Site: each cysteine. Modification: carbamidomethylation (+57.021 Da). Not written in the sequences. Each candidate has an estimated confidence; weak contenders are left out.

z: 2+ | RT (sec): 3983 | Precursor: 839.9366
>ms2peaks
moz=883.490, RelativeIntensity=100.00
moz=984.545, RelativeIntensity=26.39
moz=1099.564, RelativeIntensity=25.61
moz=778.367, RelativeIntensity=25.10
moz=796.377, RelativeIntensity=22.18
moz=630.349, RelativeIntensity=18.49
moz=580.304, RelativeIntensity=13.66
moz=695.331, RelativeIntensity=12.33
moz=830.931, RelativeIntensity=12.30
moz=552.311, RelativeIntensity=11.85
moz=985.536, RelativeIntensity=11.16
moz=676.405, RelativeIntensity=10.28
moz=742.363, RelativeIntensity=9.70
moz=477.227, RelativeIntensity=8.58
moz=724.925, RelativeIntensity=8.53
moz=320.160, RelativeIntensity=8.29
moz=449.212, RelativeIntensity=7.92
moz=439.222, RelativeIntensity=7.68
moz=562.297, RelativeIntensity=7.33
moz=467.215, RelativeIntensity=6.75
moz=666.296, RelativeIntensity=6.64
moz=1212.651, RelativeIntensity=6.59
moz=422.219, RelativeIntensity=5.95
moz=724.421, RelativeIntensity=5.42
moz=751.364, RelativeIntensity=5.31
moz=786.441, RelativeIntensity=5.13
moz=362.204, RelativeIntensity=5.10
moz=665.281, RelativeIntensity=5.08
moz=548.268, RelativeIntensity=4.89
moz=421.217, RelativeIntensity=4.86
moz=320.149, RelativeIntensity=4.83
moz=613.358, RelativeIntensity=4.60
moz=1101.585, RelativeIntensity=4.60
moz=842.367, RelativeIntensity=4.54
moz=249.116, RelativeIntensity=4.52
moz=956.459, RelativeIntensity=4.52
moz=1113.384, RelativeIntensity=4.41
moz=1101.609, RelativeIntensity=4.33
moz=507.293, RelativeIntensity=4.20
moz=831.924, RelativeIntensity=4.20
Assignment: FATFLDTPGVENLVR, 0.99
Elemental formula: C77H119N19O23
Theoretical neutral mass: 1677.8726 Da
Precursor mass error: -8.3 ppm
Bond coverage: 7 of 14
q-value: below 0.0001
Precursor neutral mass: 1677.859 Da
Order not shown by the fragments: F1-T3, G9-V10, E11-R15
What each peak is:
  630.349 y5
  786.441 y7
  883.490 y8
  984.545 y9
  1099.564 y10
  1212.651 y11
  320.160 b3
  467.215 b4
  580.304 b5
  695.331 b6
  796.377 b7
  449.212 b4-H2O
  562.297 b5-H2O
  778.367 b7-H2O
  552.311 a5
  830.931 precursor-H2O^2+
  362.204 internal TFL
  477.227 internal TFLD

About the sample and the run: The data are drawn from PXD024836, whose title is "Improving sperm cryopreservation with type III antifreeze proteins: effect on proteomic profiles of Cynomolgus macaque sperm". The study asks how antifreeze protein III (AFP III) protects cynomolgus macaque sperm during cryopreservation. Sperm proteomes of three groups were compared: fresh sperm, sperm frozen-thawed without AFP III, and sperm frozen-thawed with 0.1 µg/ml AFP III. Washed sperm were sonicated in lysis buffer, and protein was quantified by BCA and digested with trypsin. Peptides were separated on a 25 cm C18 column with a nanoElute UHPLC and analysed label-free on a timsTOF Pro in PASEF mode. Digest: trypsin. MS/MS acquired on timsTOF Pro.